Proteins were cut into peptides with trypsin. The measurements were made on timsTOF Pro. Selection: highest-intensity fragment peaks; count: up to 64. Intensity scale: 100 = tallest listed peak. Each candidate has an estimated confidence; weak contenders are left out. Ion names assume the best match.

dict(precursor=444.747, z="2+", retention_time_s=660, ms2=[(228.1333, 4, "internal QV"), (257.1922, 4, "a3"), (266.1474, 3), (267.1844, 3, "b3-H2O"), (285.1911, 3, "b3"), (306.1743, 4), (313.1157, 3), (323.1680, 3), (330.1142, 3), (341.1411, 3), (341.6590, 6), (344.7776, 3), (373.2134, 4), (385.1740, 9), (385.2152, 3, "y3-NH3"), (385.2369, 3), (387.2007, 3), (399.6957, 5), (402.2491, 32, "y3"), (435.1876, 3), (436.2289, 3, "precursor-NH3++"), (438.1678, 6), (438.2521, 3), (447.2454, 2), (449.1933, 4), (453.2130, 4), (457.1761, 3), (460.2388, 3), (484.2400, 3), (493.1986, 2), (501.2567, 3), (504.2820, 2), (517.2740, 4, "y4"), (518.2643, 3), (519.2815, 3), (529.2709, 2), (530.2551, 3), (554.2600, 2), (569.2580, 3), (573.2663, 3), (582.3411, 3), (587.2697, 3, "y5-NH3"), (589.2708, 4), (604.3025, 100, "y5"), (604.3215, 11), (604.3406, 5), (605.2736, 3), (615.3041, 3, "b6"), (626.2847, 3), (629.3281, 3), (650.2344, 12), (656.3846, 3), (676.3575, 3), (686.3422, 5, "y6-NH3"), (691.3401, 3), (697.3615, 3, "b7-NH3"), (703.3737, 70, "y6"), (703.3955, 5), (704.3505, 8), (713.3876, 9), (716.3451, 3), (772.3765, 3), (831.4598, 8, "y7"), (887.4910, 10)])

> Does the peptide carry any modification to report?
No, none.

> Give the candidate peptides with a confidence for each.
GKVSDQVR
Conf.: very strong, 99%